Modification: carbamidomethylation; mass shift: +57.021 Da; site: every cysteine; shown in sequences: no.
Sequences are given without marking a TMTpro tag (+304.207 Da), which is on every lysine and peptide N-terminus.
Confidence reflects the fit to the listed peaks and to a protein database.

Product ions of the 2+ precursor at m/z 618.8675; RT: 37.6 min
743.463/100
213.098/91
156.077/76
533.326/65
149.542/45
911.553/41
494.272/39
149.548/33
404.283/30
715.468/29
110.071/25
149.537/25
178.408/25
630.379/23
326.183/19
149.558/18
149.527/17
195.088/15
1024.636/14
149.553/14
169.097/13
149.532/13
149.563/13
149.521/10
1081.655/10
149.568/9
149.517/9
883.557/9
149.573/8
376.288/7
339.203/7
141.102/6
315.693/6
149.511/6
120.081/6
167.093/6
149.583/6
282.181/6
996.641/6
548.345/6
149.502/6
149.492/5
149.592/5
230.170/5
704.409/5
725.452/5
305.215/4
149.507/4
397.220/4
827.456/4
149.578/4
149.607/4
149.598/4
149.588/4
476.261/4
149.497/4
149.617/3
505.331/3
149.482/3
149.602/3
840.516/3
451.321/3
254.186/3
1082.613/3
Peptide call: VEPIPAIGH
Confidence in the match: confident
Molecular formula: C51[13C]7H94N12[15N]2O15
Monoisotopic mass: 1235.7199 Da
Precursor error: +0.5 ppm
Share of listed intensity explained: 65%
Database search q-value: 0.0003
From protein: Forkhead box protein K2 (FOXK2, Q01167)
Position in protein: 528-536
Taxon: Homo sapiens
Fragment ions: immonium H (110.07), int. PA-28 (141.10), y1 (156.08), int. PA (169.10), y2-18 (195.09), y2 (213.10), int. IPA (282.18), whole tag (305.22), y3 (326.18), int. PAIG (339.20), a1 (376.29), y4 (397.22), b1 (404.28), y5 (494.27), a2 (505.33), b2 (533.33), b3 (630.38), y7 (704.41), a4 (715.47), b4-18 (725.45), b4 (743.46), b5 (840.52), a6 (883.56), b6 (911.55), a7 (996.64), b7 (1024.64), b8 (1081.66)

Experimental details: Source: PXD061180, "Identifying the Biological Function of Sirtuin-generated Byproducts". Sample origin: Homo sapiens. Conditions of this sample: strain: HCT116; material: cell lysate; extract: soluble fraction after 48-58 °C heat gradient; multiplexed treatments: water control, O-acetyl-ADP-ribose, ADP-ribose, nicotinamide, NAD, AMP (1 mM each). Proteolytic enzyme: trypsin. Acquisition: HCD on Orbitrap Fusion Lumos.